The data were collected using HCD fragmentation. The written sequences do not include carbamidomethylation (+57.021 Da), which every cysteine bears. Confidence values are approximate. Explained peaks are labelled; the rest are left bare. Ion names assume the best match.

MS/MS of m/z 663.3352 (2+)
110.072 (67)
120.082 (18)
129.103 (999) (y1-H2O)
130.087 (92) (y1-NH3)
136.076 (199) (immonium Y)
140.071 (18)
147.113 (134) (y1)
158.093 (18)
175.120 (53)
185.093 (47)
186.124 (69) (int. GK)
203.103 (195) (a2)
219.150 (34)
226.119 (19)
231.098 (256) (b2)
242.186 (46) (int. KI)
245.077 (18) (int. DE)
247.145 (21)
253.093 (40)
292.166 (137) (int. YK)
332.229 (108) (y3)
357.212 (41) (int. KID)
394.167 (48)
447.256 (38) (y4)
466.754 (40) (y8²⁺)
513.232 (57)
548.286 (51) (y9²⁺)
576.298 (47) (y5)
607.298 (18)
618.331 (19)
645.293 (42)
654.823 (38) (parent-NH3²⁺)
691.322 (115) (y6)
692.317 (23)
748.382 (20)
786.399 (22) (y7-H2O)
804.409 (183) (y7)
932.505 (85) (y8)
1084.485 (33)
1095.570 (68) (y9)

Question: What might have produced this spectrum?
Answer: TEYKIDEDGKK [0.99]

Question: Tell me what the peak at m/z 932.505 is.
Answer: The ion y8 accounts for m/z 932.505: the last 8 residues (KIDEDGKK), charge 1+.